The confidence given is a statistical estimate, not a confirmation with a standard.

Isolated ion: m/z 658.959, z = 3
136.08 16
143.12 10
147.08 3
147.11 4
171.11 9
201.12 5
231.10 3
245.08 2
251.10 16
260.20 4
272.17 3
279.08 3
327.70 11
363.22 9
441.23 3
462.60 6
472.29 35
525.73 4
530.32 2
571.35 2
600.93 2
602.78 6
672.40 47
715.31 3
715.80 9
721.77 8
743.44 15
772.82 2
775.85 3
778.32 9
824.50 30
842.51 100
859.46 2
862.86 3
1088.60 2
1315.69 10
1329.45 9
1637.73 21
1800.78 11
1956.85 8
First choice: SSYSSSYSNNVDLLVSSK with a calcium ion in place of two protons (+37.947 Da); the site is not settled, tentative
Assignments: y1 (147.11), y14²⁺ (775.85), y15 (1637.73), y16 (1800.78), y16³⁺ (600.93), b12 (1329.45), a2 (147.08), imm(Y) (136.08)

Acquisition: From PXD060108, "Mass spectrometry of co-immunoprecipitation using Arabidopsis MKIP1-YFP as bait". The sample was taken from Arabidopsis thaliana. The proteins were cleaved with trypsin. Instrument: Q Exactive. Processing: isotope clusters collapsed and converted to charge 1; other peaks left as measured.